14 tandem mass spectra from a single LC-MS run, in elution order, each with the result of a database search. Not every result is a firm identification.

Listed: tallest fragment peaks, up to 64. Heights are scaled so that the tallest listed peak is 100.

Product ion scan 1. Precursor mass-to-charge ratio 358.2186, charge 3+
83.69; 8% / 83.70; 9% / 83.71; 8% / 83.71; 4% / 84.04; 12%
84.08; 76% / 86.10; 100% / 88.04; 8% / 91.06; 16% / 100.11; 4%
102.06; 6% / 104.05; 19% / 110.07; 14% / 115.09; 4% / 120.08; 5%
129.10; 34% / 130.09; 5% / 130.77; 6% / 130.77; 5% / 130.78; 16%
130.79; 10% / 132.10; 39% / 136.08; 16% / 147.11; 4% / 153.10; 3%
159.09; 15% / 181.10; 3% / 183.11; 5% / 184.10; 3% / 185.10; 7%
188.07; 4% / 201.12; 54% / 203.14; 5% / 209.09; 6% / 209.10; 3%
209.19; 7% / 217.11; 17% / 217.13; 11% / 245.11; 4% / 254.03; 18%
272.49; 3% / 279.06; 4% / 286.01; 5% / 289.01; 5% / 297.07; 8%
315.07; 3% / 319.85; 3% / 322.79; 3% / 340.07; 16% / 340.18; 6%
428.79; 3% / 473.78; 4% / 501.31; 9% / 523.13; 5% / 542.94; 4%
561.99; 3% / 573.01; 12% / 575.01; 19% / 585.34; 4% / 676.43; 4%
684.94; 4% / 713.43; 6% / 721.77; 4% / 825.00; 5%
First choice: no peptide assigned

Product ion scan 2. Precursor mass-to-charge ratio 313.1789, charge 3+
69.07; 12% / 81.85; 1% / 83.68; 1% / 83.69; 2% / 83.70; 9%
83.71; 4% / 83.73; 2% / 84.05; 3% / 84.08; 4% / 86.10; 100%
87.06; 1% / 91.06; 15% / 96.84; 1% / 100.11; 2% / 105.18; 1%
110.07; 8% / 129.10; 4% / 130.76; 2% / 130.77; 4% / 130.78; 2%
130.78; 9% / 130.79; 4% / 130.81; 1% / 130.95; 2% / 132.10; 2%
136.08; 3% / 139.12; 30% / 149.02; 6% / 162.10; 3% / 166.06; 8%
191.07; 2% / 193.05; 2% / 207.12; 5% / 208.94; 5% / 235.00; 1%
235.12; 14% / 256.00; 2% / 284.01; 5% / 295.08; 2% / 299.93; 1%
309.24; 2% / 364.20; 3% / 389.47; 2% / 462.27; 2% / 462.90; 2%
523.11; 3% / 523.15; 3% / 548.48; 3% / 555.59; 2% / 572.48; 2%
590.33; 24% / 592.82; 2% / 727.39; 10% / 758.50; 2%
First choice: IPHQRSSL
Confidence in the match: high
Chemical formula: C40H68N14O12; Intensity explained: 49%; Backbone bonds with an ion: 4 of 7; Protein: Germinal center-associated signaling and motility-like protein (GCSAML, Q5JQS6); Position in protein: 75-82; Residues the ladder does not order: I1-P2, R5-S7
Peak identities: 86.10 [imm. L/I], 590.33 [y5], 235.12 [internal-PH], 727.39 [y6], 110.07 [imm. H], 207.12 [internal-PH-28], 84.05 [imm. Q-17], 364.20 [y6(2+)], 132.10 [y1], 462.27 [y4]

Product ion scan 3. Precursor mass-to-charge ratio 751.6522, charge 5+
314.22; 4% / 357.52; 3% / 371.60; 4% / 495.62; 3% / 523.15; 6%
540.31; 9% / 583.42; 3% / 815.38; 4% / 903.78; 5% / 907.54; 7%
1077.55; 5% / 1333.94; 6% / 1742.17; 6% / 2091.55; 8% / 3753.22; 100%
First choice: not identified

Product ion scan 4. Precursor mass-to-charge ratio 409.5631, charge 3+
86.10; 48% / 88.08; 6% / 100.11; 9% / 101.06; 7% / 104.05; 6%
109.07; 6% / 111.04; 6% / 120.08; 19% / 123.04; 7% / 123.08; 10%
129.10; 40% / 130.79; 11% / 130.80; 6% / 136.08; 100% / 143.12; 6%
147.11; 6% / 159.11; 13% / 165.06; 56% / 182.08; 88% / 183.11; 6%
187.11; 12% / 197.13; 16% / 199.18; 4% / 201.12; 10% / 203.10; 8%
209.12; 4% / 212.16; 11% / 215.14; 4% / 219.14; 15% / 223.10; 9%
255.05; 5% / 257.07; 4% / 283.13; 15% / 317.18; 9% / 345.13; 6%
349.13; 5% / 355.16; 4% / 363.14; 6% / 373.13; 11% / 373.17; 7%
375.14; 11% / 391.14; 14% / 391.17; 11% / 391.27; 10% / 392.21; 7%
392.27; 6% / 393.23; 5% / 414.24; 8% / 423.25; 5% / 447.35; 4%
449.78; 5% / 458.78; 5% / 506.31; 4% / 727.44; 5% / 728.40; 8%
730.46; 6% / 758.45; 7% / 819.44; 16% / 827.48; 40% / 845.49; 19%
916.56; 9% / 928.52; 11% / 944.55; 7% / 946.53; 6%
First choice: KSRLSSVSVTY
Confidence in the match: high
Chemical formula: C53H91N15O18; Intensity explained: 42%; Backbone bonds with an ion: 4 of 10; Protein: Protein C-ets-2 (ETS2, P15036); Position in protein: 241-251; Residues the ladder does not order: K1-V7
Peak identities: 136.08 [imm. Y], 182.08 [y1], 86.10 [imm. L/I], 827.48 [b8-18], 845.49 [b8], 283.13 [y2], 916.56 [a9], 414.24 [b8-18(2+)], 758.45 [b7], 944.55 [b9], 730.46 [a7], 423.25 [b8(2+)]

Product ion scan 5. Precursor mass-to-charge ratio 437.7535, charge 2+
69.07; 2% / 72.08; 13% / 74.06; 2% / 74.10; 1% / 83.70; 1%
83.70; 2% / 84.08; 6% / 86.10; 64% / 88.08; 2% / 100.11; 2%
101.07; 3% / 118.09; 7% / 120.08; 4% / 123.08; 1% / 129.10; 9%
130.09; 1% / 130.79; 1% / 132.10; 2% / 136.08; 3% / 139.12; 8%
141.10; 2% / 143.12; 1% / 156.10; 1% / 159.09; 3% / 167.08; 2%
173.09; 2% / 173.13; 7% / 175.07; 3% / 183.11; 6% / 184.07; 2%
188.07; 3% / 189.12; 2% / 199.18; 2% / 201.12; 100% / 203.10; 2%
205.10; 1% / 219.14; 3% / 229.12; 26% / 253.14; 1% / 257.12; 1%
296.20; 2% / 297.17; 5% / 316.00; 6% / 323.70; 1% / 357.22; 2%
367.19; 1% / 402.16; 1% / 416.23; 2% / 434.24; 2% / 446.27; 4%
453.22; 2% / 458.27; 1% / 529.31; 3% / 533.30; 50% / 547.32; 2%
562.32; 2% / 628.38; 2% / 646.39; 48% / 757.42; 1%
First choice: DLISRTAV
Confidence in the match: moderate
Other possibilities: DLLSRTAV - very low
The sequence fits with Ile and with Leu.
Peak identities, assuming the first: 201.12 [a2], 86.10 [imm. L/I], 533.30 [y5], 646.39 [y6], 229.12 [b2], 72.08 [imm. V], 118.09 [y1], 446.27 [y4], 357.22 [internal-ISR], 628.38 [y6-18], 173.09 [internal-TA], 74.06 [imm. T], 416.23 [internal-SRTA], 189.12 [y2], 757.42 [b7], 458.27 [internal-ISRT], 323.70 [y6(2+)]

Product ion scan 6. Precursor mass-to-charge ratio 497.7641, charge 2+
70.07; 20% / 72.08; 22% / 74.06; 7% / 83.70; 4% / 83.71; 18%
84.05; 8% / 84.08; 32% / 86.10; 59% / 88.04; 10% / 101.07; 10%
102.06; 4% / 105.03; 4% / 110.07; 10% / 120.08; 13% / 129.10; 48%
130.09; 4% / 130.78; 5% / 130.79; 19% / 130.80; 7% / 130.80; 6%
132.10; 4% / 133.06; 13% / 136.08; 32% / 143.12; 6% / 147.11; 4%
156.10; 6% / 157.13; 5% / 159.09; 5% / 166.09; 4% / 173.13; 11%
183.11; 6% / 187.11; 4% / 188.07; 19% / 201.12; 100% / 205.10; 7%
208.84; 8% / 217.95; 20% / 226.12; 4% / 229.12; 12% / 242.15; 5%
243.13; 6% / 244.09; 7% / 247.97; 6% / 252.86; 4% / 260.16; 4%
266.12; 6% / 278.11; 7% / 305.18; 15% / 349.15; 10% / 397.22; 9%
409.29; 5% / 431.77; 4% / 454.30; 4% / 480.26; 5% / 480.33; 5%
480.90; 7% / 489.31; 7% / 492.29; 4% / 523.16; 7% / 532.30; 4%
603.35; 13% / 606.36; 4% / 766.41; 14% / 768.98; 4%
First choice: DIYNAISAK
Confidence in the match: high
Chemical formula: C44H71N11O15; Intensity explained: 48%; Backbone bonds with an ion: 5 of 8; Protein: Long-chain fatty acid transport protein 2 (SLC27A2, O14975); Position in protein: 608-616; Residues the ladder does not order: D1-I2, A5-I6, S7-A8
Peak identities: 201.12 [a2], 86.10 [imm. L/I], 129.10 [y1-18], 136.08 [imm. Y], 84.08 [imm. K-17], 305.18 [y3], 766.41 [y7], 603.35 [y6], 229.12 [b2], 88.04 [a1], 349.15 [internal-YNA], 489.31 [y5], 147.11 [y1], 130.09 [y1-17]

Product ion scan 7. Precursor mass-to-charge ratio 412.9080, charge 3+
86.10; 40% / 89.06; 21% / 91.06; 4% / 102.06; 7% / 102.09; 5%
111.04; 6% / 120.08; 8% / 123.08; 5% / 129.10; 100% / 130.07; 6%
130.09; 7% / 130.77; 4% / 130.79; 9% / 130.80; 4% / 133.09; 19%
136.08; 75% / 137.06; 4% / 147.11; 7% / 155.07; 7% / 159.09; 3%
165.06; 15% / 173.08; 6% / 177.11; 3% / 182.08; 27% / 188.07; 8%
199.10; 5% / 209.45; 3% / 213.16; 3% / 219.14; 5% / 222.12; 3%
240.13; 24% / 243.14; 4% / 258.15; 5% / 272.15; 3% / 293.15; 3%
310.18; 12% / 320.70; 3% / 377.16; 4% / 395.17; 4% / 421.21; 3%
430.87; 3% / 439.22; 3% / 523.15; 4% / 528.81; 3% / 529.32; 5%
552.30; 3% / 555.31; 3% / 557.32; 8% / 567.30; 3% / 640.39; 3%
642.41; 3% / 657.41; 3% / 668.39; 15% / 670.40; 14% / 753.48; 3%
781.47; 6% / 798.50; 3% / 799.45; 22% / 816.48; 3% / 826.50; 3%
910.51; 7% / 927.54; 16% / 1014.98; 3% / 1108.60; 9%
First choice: KTRWIIEKY
Confidence in the match: very high
Chemical formula: C59H93N15O14; Intensity explained: 37%; Backbone bonds with an ion: 4 of 8; Protein: Deubiquitinase MYSM1 (MYSM1, Q5VVJ2); Position in protein: 744-752; Residues the ladder does not order: K1-I5
Peak identities: 136.08 [imm. Y], 86.10 [imm. L/I], 182.08 [y1], 927.54 [b7], 668.39 [b5-17], 310.18 [y2], 557.32 [internal-TRWI], 102.06 [imm. E], 910.51 [b7-17], 781.47 [b6-17], 159.09 [imm. W], 293.15 [y2-17], 552.30 [y4], 798.50 [b6], 421.21 [y3-18], 439.22 [y3], 555.31 [b4-17]

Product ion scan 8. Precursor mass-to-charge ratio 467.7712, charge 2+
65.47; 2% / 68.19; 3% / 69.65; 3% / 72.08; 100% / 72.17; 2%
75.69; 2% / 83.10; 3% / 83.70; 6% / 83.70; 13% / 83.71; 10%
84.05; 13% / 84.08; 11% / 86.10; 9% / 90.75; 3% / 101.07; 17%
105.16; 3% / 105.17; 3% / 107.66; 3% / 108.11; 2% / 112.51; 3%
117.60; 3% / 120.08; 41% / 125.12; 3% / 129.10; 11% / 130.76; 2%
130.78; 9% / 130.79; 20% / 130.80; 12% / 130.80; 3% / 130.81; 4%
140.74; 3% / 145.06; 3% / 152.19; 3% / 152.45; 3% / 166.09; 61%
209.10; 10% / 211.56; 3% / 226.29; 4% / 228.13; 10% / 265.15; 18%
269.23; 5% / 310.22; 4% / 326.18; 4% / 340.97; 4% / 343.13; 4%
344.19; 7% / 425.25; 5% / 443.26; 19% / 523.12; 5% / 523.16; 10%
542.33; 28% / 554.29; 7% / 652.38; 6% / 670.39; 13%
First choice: GSKAVVQVF
Confidence in the match: high
Chemical formula: C43H71N11O12; Intensity explained: 64%; Backbone bonds with an ion: 6 of 8; Protein: V-type proton ATPase subunit B, brain isoform (ATP6V1B2, P21281); Position in protein: 91-99; Residues the ladder does not order: G1-S2, K3-A4
Peak identities: 72.08 [imm. V], 166.09 [y1], 120.08 [imm. F], 542.33 [b6], 443.26 [b5], 265.15 [y2], 101.07 [imm. Q], 84.05 [imm. Q-17], 670.39 [b7], 84.08 [imm. K-17], 228.13 [internal-VQ], 344.19 [b4], 652.38 [b7-18], 425.25 [b5-18], 326.18 [b4-18], 145.06 [b2]

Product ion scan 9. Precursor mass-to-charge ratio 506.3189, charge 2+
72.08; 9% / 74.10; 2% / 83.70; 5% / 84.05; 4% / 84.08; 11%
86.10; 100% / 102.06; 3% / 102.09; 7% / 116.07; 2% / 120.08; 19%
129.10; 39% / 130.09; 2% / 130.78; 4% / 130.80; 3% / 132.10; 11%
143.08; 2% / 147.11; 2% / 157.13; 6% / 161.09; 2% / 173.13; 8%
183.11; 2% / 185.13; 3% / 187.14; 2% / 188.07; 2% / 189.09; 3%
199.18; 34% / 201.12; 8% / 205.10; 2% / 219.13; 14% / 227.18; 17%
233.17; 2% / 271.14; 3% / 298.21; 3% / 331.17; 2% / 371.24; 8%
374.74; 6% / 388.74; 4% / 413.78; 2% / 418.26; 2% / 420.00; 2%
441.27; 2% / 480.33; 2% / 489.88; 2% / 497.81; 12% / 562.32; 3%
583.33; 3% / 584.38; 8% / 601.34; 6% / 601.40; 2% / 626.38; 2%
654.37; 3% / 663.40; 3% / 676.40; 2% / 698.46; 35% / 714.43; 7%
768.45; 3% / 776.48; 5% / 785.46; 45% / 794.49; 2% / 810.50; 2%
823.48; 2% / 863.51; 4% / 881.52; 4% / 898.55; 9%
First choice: ILAIRQNAL
Confidence in the match: high
Chemical formula: C45H82N14O12; Intensity explained: 49%; Backbone bonds with an ion: 5 of 8; Protein: 1-acyl-sn-glycerol-3-phosphate acyltransferase epsilon (AGPAT5, Q9NUQ2); Position in protein: 104-112; Residues the ladder does not order: R5-A8
Peak identities: 86.10 [imm. L/I], 785.46 [y7], 199.18 [a2], 227.18 [b2], 497.81 [parent-17(2+)], 132.10 [y1], 898.55 [y8], 714.43 [y6], 601.34 [y5], 881.52 [y8-17], 84.05 [imm. Q-17], 863.51 [b8-17], 298.21 [b3], 185.13 [y2-18], 441.27 [y8-17(2+)]

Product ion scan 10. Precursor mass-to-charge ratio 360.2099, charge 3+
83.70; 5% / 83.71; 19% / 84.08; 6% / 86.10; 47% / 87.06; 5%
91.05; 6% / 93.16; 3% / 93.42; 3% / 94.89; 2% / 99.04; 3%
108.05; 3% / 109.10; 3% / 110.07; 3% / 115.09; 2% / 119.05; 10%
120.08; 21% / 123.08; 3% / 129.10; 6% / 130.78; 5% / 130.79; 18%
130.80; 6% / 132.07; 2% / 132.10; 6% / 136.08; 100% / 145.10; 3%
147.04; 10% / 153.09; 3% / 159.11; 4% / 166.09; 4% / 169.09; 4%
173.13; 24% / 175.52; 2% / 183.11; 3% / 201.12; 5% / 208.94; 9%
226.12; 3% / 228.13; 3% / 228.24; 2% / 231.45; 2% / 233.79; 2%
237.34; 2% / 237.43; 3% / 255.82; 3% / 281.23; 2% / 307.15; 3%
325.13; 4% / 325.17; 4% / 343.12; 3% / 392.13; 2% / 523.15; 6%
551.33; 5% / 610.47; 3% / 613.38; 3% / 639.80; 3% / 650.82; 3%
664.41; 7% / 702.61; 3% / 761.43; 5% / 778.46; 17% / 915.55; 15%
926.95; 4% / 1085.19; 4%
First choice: unknown

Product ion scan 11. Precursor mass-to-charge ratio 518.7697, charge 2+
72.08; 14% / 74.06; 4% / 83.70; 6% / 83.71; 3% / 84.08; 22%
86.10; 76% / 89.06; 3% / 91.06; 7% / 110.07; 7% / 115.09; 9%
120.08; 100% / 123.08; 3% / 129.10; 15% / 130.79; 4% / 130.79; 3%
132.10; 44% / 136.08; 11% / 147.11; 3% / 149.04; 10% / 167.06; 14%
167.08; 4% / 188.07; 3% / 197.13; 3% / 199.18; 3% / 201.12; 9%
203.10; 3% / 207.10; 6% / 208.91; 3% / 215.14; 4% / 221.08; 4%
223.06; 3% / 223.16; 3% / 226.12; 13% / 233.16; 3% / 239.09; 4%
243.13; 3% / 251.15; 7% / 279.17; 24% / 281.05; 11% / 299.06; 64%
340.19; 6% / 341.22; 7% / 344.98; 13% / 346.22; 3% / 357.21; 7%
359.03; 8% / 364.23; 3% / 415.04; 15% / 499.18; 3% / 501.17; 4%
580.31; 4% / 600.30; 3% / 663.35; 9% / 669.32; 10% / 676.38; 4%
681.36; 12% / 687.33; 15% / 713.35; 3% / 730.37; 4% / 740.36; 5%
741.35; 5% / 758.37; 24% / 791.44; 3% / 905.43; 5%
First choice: KLDENSAFL
Confidence in the match: high
Chemical formula: C46H73N11O16; Intensity explained: 49%; Backbone bonds with an ion: 5 of 8; Protein: Spectrin alpha chain, non-erythrocytic 1 (SPTAN1, Q13813); Position in protein: 1971-1979; Residues the ladder does not order: K1-D3, E4-N5
Peak identities: 120.08 [imm. F], 86.10 [imm. L/I], 132.10 [y1], 758.37 [b7], 279.17 [y2], 84.08 [imm. K-17], 687.33 [b6], 669.32 [b6-18], 357.21 [b3], 340.19 [b3-17], 741.35 [b7-17], 905.43 [b8], 740.36 [b7-18], 730.37 [a7], 600.30 [b5]

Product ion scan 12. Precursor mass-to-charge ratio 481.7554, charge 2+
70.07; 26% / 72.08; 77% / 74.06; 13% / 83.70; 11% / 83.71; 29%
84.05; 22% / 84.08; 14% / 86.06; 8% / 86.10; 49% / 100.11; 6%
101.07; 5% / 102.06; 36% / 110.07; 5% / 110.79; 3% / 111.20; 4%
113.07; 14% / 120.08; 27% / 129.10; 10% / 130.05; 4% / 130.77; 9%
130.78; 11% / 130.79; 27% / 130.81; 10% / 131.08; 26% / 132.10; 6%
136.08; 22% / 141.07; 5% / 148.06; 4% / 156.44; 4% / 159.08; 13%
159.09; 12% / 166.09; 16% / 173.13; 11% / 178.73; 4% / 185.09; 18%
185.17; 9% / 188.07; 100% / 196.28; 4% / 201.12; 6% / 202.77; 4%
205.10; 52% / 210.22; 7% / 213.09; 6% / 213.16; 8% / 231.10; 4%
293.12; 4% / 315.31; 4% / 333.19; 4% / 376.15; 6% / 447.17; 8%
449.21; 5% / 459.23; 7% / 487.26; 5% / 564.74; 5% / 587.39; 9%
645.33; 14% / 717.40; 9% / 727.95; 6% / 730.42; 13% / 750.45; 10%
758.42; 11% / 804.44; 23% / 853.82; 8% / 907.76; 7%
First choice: GTSGRVSLW
Confidence in the match: high
Chemical formula: C42H67N13O13; Intensity explained: 35%; Backbone bonds with an ion: 5 of 8; Protein: Intermembrane lipid transfer protein VPS13B (VPS13B, Q7Z7G8); Position in protein: 1317-1325; Residues the ladder does not order: G1-T2, G4-R5, V6-S7
Peak identities: 72.08 [imm. V], 205.10 [y1], 86.10 [imm. L/I], 131.08 [a2], 804.44 [y7], 645.33 [b7], 730.42 [a8], 159.08 [b2], 74.06 [imm. T], 159.09 [imm. W], 758.42 [b8], 717.40 [y6], 459.23 [b5], 141.07 [b2-18]

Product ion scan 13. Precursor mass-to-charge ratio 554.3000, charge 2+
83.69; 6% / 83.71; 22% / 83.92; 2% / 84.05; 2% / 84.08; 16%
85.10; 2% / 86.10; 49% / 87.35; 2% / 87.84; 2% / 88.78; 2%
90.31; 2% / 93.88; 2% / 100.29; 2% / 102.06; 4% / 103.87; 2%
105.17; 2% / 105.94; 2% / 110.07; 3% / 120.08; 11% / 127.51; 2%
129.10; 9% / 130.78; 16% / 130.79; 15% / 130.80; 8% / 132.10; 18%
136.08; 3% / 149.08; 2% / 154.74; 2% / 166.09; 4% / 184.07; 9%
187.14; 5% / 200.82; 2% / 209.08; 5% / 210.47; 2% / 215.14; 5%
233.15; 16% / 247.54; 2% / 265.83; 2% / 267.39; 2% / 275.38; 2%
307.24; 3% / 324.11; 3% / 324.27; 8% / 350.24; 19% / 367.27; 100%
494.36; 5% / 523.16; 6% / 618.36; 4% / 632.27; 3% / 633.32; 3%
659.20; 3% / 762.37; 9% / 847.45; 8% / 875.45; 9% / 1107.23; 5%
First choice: KLFEDELTL
Confidence in the match: high
Chemical formula: C51H82N10O17; Intensity explained: 33%; Backbone bonds with an ion: 4 of 8; Protein: Mitochondrial proton/calcium exchanger protein (LETM1, O95202); Position in protein: 310-318; Residues the ladder does not order: K1-D5
Peak identities: 86.10 [imm. L/I], 132.10 [y1], 84.08 [imm. K-17], 233.15 [y2], 120.08 [imm. F], 875.45 [b7], 762.37 [b6], 847.45 [a7], 215.14 [y2-18], 102.06 [imm. E], 633.32 [b5], 84.05 [imm. E-18]

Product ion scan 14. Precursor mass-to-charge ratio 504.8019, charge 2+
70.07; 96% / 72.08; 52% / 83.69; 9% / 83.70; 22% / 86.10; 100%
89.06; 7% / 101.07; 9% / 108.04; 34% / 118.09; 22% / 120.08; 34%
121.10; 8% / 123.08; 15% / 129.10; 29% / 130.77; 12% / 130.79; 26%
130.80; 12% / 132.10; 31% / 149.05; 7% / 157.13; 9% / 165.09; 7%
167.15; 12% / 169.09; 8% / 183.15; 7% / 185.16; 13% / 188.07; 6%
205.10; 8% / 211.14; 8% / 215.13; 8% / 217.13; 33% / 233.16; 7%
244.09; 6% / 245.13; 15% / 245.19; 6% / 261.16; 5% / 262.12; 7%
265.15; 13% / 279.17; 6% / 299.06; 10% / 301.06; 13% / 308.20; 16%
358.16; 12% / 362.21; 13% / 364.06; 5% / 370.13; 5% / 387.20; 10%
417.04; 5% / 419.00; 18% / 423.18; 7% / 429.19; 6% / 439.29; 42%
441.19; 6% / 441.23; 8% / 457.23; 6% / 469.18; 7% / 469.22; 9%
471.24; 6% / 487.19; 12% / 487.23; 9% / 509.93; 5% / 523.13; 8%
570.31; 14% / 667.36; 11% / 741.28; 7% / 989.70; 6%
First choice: VLDELPPLI
Confidence in the match: moderate
Peak identities: 86.10 [imm. L/I], 70.07 [imm. P], 72.08 [imm. V], 439.29 [y4], 132.10 [y1], 308.20 [internal-LPP], 570.31 [b5], 185.16 [a2], 358.16 [internal-LDE], 667.36 [b6], 245.19 [y2], 471.24 [internal-LDEL], 457.23 [b4]

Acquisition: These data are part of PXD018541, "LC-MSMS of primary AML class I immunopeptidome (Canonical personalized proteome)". Sample: Homo sapiens. Experimental condition: material: leukemic blasts; clinical group: acute myeloid leukemia; extract: MHC class I peptides. The samples were not digested with a protease. MS used: Q Exactive HF.